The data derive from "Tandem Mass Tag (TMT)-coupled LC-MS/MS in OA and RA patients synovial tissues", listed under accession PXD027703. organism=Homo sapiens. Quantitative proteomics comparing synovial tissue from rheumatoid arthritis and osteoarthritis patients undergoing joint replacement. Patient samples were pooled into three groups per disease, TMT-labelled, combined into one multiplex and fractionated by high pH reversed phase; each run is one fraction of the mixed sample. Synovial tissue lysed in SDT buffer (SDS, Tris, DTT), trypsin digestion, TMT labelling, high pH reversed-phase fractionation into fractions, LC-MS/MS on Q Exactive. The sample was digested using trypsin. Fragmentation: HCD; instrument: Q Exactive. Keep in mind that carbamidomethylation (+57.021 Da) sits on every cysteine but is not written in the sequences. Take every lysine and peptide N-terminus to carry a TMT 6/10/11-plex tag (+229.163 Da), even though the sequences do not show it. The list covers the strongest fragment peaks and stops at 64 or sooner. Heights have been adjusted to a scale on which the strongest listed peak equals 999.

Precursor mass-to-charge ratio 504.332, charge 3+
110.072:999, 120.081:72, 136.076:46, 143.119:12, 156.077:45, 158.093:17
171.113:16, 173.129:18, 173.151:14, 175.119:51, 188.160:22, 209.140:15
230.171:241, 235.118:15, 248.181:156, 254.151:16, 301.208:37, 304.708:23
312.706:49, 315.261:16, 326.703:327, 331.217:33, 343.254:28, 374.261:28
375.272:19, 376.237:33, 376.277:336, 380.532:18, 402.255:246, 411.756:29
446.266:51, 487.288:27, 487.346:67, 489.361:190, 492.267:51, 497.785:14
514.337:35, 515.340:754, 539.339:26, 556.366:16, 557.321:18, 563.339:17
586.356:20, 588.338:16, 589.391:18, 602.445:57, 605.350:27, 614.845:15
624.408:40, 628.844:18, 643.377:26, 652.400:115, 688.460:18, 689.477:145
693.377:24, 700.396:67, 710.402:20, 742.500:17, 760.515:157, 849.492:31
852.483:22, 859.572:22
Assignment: TALHVASLIK, 99%
Chemical formula: C64[13C]8H125N15[15N]2O17 | Monoisotopic mass: 1509.9648 Da | Explained intensity: 76% | Backbone bonds with an ion: 9 of 9 | Protein match: Aldehyde dehydrogenase 1A1 (ALDH1A1, P00352) | Residues: 201-210 | Taxon: Homo sapiens
Marked peaks: 110.072 [immonium H] | 143.119 [internal VA-CO] | 171.113 [internal VA] | 230.171 [tag ion] | 326.703 [b4^2] | 331.217 [b1] | 374.261 [a2] | 376.237 [b5^2] | 376.277 [y1] | 402.255 [b2] | 411.756 [b6^2] | 446.266 [b7-H2O^2] | 487.346 [a3] | 489.361 [y2] | 515.340 [b3] | 602.445 [y3] | 624.408 [a4] | 652.400 [b4] | 689.477 [y4] | 742.500 [y5-H2O] | 760.515 [y5]